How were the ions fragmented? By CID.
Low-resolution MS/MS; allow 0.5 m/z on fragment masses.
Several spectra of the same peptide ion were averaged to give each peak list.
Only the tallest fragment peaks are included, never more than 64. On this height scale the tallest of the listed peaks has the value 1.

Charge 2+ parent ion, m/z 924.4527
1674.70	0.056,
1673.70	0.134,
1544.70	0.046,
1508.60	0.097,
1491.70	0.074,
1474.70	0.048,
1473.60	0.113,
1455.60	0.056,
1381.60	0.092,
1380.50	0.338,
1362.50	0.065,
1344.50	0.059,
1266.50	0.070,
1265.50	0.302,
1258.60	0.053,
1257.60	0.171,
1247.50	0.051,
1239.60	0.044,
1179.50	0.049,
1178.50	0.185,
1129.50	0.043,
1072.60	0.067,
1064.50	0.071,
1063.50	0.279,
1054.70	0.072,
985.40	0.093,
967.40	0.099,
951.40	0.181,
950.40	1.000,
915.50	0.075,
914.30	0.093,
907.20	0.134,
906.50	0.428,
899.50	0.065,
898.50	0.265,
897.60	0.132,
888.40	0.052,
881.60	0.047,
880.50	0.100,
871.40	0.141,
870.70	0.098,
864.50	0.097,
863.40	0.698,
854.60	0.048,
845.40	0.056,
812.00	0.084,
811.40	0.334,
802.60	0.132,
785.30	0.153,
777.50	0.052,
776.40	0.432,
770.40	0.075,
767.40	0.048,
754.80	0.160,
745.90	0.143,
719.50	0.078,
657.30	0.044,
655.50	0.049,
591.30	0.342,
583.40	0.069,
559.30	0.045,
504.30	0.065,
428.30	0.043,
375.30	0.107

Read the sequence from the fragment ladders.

From precursor m/z 924.4527 and charge 2+, the neutral mass comes to 1846.891 Da.

We read the y series from the C-terminus, starting from water plus a proton (19.018):
y(n) 375.30: +356.28 = a stretch that the mass alone does not identify
y(n) 504.30: +129.00 = E
y(n) 591.30: +87.00 = S
y(n) 719.50: +128.20 = K/Q
y(n) 776.40: +56.90 = G
y(n) 863.40: +87.00 = S
y(n) 950.40: +87.00 = S
y(n) 1063.50: +113.10 = L/I
y(n) 1178.50: +115.00 = D
y(n) 1265.50: +87.00 = S
y(n) 1380.50: +115.00 = D
y(n) 1508.60: +128.10 = K/Q
Delta (MH+ - last y): 339.30 = a stretch that the mass alone does not identify

Here is the b series, read from the N-terminus and starting from a proton (1.007):
b(n) 583.40: +582.39 = a stretch that the mass alone does not identify
b(n) 785.30: +201.90 = a gap that could be A + M, or C + V, or D + S, or T + T
b(n) 898.50: +113.20 = L/I
b(n) 985.40: +86.90 = S
b(n) 1072.60: +87.20 = S
b(n) 1129.50: +56.90 = G
b(n) 1257.60: +128.10 = K/Q
b(n) 1344.50: +86.90 = S
b(n) 1473.60: +129.10 = E
b(n) 1544.70: +71.10 = A
b(n) 1673.70: +129.00 = E
Beyond the last b ion, up to the whole peptide (MH+, less water): 156.19 = R

Sequence with mass gaps: [gap 339.30](K/Q)DSDLSSG(K/Q)SEAER. Leu and Ile weigh the same, so both are written L.

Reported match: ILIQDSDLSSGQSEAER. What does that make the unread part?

339.30 Da is ILI, whose residues add up to 339.252.
The peptide's calculated mass is 1846.891 Da.

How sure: 99%
Identified fragments:
375.30,y3
504.30,y4
583.40,b5
591.30,y5
719.50,y6
745.90,y14-H2O^2+
754.80,y14^2+
767.40,b7-H2O
776.40,y7
777.50,y7 isotope
785.30,b7
811.40,y15^2+
845.40,y8-H2O
863.40,y8
864.50,y8 isotope
880.50,b8-H2O
881.60,b8-H2O isotope
898.50,b8
899.50,b8 isotope
950.40,y9
951.40,y9 isotope
967.40,b9-H2O
985.40,b9
1063.50,y10
1064.50,y10 isotope
1072.60,b10
1129.50,b11
1178.50,y11
1179.50,y11 isotope
1239.60,b12-H2O
1247.50,y12-H2O
1257.60,b12
1258.60,b12 isotope
1265.50,y12
1266.50,y12 isotope
1344.50,b13
1362.50,y13-H2O
1380.50,y13
1381.60,y13 isotope
1455.60,b14-H2O
1473.60,b14
1474.70,b14 isotope
1491.70,y14-NH3
1508.60,y14
1544.70,b15
1673.70,b16
1674.70,b16 isotope